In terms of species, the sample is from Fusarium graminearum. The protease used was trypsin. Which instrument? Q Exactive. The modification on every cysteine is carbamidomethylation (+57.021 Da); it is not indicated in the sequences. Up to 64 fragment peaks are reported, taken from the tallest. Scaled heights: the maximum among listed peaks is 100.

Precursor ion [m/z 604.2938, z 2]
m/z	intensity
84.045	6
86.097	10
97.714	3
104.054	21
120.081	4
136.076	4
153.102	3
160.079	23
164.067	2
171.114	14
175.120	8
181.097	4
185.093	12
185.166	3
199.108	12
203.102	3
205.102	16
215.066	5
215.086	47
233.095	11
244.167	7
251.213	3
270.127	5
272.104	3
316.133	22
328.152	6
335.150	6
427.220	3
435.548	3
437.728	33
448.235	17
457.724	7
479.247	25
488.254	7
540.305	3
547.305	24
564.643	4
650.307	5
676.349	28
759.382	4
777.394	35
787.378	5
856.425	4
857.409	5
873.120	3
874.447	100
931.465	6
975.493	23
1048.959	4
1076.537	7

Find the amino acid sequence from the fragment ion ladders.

The precursor ion at m/z 604.2938 carries charge 2+, so its neutral mass is 1206.573 Da.

y ladder from the C-terminus, baseline water + proton = 19.018:
y1 175.120: +156.102 = R
y2 335.150: +160.030 = C(+57.02)
y3 448.235: +113.085 = L/I
y4 547.305: +99.070 = V
y5 676.349: +129.044 = E
y6 777.394: +101.045 = T
y7 874.447: +97.053 = P
y8 975.493: +101.046 = T
y9 1076.537: +101.044 = T
From the final y ion to the whole peptide (MH+): 131.04 = M

Matched peptide: MTTPTEVLCR. Calculated mass: 1206.574 Da. The ladders do not distinguish L from I.

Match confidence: 99%
Annotated peaks: immonium E-H2O (84.045); immonium L/I (86.097); immonium M (104.054); int(TP-CO) (171.114); y1+ (175.120); int(TP-H2O) (181.097); int(TT-H2O) (185.093); int(TP) (199.108); int(TT) (203.102); a2+ (205.102); b2-H2O+ (215.086); b2+ (233.095); b3-H2O+ (316.133); int(PTE) (328.152); y2+ (335.150); int(PTEV) (427.220); y7++ (437.728); y3+ (448.235); y8-H2O++ (479.247); y8++ (488.254); int(PTEVL) (540.305); y4+ (547.305); y5+ (676.349); y6-H2O+ (759.382); y6+ (777.394); y7+ (874.447); y8+ (975.493); y9+ (1076.537)